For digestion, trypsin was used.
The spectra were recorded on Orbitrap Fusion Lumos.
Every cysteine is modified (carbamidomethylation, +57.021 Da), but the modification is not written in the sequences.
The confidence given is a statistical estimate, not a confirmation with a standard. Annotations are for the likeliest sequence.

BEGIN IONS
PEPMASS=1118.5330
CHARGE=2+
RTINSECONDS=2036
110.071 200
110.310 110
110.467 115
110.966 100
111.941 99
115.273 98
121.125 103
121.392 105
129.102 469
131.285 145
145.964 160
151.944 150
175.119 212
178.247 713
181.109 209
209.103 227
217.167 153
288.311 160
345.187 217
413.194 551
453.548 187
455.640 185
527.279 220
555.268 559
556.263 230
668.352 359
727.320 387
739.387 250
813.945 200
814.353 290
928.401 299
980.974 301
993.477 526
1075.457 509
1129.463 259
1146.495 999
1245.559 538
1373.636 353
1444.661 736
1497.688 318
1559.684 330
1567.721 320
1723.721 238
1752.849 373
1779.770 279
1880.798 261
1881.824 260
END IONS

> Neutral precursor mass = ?
With 1.00728 as the proton mass, (m/z − 1.00728) × 2 = 2235.051 Da.

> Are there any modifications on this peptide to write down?
No, none.

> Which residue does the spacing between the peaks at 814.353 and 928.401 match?
Observed difference: 114.048. Matching residue: asparagine (N). Residue mass: 114.043.

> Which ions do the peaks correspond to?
{"y1+": 175.12, "y4+": 556.26, "y6+": 727.32, "y7+": 814.35, "y8+": 928.40, "y9+": 1075.46, "y10+": 1146.50, "y11+": 1245.56, "y12+": 1373.64, "y13+": 1444.66, "y14+": 1559.68, "y16+": 1779.77, "y17+": 1880.80, "y10-NH3+": 1129.46, "b18-NH3+": 1881.82}

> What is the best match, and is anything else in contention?
1. LKNTGYDAQVAFNSGNSMYR: 0.90

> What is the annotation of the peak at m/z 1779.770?
You are looking at y16+ at m/z 1779.770, which corresponds to the last 16 residues (GYDAQVAFNSGNSMYR), charge 1+.

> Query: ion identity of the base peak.
m/z 1146.495 represents y10+, namely the last 10 residues (AFNSGNSMYR), charge 1+.